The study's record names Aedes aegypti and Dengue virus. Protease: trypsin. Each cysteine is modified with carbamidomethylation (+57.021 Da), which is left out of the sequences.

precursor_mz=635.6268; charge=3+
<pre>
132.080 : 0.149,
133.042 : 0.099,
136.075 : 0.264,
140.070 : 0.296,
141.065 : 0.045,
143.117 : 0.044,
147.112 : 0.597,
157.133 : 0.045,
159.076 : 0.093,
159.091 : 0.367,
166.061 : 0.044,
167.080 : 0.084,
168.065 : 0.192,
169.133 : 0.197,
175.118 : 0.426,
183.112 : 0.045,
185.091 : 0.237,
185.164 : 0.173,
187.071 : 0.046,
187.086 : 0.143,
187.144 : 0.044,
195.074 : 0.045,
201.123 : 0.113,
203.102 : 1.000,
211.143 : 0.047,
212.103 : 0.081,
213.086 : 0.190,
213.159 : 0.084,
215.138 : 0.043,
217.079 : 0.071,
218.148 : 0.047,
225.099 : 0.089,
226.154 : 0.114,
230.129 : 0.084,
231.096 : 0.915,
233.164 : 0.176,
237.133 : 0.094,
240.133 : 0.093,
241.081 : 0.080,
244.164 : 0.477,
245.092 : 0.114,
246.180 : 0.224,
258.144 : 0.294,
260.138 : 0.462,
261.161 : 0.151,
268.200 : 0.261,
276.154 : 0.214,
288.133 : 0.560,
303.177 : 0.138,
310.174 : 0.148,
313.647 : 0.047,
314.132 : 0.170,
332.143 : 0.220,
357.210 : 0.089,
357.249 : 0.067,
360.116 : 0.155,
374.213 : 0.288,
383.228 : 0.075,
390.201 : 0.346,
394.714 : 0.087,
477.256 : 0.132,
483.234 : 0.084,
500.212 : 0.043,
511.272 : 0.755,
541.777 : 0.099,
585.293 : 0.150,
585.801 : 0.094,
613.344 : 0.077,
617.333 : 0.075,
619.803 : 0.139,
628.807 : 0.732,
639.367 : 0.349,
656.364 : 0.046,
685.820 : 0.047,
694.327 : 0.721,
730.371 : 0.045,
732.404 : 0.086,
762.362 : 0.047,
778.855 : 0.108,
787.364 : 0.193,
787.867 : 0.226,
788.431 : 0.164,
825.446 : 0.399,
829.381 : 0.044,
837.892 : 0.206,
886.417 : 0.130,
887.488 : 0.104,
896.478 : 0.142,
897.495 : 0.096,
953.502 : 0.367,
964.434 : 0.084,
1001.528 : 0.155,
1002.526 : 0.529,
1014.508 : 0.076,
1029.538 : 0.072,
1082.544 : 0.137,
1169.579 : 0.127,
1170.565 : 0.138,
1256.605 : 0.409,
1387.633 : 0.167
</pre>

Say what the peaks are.
203.102 = a2, 231.096 = b2, 511.272 = y4, 628.807 = y11^2, 694.327 = y12^2, 288.133 = TW internal, 260.138 = TW-CO internal, 175.118 = y1, 1256.605 = y11, 825.446 = y6, 159.091 = immonium W, 953.502 = y8, 639.367 = y5, 374.213 = y3, 787.867 = y13^2 13C, 332.143 = b3, 837.892 = y14^2, 787.364 = y13^2, 213.086 = b2-H2O, 314.132 = b3-H2O, 585.293 = y10^2, 896.478 = y7, 619.803 = y11-H2O^2, 303.177 = y2, 1082.544 = y9, 477.256 = y8^2, 1169.579 = y10, 778.855 = y13-NH3^2, 541.777 = y9^2, 159.076 = EG-CO internal, 217.079 = SE internal, 685.820 = y12-NH3^2, 187.071 = EG internal, 829.381 = y14-NH3^2, 500.212 = b4-H2O

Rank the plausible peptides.
TETWMSSEGAWKHAQR
Conf.: secure, 99%

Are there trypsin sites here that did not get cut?
n = 1; after K12.